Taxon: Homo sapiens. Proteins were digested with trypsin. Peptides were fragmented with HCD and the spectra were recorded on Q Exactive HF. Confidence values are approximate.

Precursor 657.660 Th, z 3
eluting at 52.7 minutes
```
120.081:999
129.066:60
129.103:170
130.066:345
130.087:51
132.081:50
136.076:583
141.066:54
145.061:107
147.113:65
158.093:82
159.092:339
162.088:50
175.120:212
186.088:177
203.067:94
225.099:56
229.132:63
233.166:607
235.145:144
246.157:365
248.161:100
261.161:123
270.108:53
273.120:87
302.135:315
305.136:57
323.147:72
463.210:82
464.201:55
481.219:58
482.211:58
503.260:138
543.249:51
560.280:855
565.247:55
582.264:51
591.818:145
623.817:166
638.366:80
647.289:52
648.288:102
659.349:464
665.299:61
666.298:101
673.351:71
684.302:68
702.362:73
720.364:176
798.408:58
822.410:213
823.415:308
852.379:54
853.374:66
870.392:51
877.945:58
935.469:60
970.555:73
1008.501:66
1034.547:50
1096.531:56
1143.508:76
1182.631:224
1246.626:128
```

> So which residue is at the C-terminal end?
The residue is lysine (K).

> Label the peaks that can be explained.
147.113 (y1 +K), 248.161 (y2 +T), 702.362 (y6), 1034.547 (y9 +GFK), 1246.626 (y11 +PD), 623.817 (y11(2+)), 261.161 (b2 +FL), 822.410 (b7), 129.103 (y1-H2O), 130.087 (y1-NH3), 638.366 (y6-CH4SO), 970.555 (y9-CH4SO), 1182.631 (y11-CH4SO), 591.818 (y11-CH4SO(2+)), 233.166 (a2), 270.108 (int. PDG), 302.135 (int. SDV), 120.081 (imm F), 136.076 (imm Y)

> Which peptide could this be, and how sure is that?
1) FLSDVYPDGFKGHM(+15.99)LTK, 99%

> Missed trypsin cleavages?
Uncut after K11; total 1.

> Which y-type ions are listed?
y1, y2, y6, y9 and y11.

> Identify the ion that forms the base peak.
The ion imm F gives the peak at m/z 120.081; it corresponds to the immonium ion of phenylalanine.